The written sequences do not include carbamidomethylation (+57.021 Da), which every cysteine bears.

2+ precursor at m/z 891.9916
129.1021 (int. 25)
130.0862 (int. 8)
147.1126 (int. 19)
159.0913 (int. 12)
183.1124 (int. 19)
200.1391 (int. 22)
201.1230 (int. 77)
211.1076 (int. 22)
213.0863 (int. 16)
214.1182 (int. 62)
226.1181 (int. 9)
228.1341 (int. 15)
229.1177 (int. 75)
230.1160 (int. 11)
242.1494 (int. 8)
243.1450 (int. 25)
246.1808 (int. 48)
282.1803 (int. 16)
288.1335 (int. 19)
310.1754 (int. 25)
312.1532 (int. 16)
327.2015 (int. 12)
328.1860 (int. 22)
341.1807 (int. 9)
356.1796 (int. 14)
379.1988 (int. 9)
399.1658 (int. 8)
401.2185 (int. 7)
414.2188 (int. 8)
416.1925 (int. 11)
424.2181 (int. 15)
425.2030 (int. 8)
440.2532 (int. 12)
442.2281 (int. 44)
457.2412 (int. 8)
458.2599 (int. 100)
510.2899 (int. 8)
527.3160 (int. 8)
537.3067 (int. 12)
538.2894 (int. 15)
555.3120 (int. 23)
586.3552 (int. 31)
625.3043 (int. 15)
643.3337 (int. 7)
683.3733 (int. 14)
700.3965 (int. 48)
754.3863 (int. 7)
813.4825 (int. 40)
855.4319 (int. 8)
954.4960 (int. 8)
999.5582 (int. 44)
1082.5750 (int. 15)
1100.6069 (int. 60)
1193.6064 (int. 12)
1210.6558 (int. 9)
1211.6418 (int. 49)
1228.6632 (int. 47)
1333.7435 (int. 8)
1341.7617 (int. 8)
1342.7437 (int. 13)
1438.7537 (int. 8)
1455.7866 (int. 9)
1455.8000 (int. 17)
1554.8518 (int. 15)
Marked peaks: 147.1126 [y1] | 246.1808 [y2] | 458.2599 [y4] | 586.3552 [y5] | 700.3965 [y6] | 813.4825 [y7] | 999.5582 [y8] | 1100.6069 [y9] | 1228.6632 [y10] | 1455.8000 [y12] | 1554.8518 [y13] | 229.1177 [b2] | 328.1860 [b3] | 442.2281 [b4] | 555.3120 [b5] | 683.3733 [b6] | 129.1021 [y1-H2O] | 130.0862 [y1-NH3] | 440.2532 [y4-H2O] | 1210.6558 [y10-H2O] | 1211.6418 [y10-NH3] | 1438.7537 [y12-NH3] | 211.1076 [b2-H2O] | 310.1754 [b3-H2O] | 424.2181 [b4-H2O] | 425.2030 [b4-NH3] | 537.3067 [b5-H2O] | 538.2894 [b5-NH3] | 201.1230 [a2] | 527.3160 [a5] | 200.1391 [int(NI-CO)] | 213.0863 [int(PD)] | 214.1182 [int(VN)] | 228.1341 [int(NI)] | 242.1494 [int(IQ)] | 243.1450 [int(NK)] | 288.1335 [int(TW)] | 312.1532 [int(PDV)] | 327.2015 [int(VNI)] | 341.1807 [int(KPD)] | 401.2185 [int(TWI)] | 416.1925 [int(QTW)] | 457.2412 [int(NIQT)] | 159.0913 [immonium W]
Suggested sequence: EVVNIQTWINKPDVK
Posterior probability: 0.99
Modified residues: none | Calculated mass: 1781.9676 Da | Bonds covered: 12 of 14 | Neutral mass: 1781.969 Da

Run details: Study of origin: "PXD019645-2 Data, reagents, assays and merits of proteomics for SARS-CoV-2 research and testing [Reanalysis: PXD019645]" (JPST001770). The proteins underwent trypsin digestion. The instrument was Orbitrap Fusion Lumos.